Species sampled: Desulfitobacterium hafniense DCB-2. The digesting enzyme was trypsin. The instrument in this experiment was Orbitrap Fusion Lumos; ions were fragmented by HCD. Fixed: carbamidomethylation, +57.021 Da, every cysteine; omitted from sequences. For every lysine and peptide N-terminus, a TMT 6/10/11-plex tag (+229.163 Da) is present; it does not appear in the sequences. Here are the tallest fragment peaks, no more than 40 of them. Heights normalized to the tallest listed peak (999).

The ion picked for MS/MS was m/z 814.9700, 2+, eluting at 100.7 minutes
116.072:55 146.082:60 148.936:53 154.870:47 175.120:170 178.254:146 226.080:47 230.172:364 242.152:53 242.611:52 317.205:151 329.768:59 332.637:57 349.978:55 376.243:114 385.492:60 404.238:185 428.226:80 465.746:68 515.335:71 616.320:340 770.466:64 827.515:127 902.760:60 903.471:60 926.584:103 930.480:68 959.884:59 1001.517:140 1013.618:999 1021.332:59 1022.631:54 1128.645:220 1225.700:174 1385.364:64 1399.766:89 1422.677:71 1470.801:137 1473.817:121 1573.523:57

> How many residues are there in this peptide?
A total of 15 residues.

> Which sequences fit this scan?
SSPN(deam)SVAGALAGVLR, probability 0.99

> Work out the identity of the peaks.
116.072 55 n/a
146.082 60 n/a
148.936 53 n/a
154.870 47 n/a
175.120 170 y1
178.254 146 n/a
226.080 47 n/a
230.172 364 intact tag
242.152 53 int. GAL
242.611 52 n/a
317.205 151 b1
329.768 59 n/a
332.637 57 n/a
349.978 55 n/a
376.243 114 a2
385.492 60 n/a
404.238 185 b2
428.226 80 n/a
465.746 68 n/a
515.335 71 y5
616.320 340 b4
770.466 64 n/a
827.515 127 y9
902.760 60 n/a
903.471 60 n/a
926.584 103 y10
930.480 68 b8
959.884 59 n/a
1001.517 140 b9
1013.618 999 y11
1021.332 59 n/a
1022.631 54 n/a
1128.645 220 y12
1225.700 174 y13
1385.364 64 n/a
1399.766 89 n/a
1422.677 71 n/a
1470.801 137 n/a
1473.817 121 n/a
1573.523 57 n/a

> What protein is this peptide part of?
Stage V sporulation protein S (Dhaf_3101, B8G063), residues 10 to 24.

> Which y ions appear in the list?
y1, y5, y9, y10, y11, y12 and y13.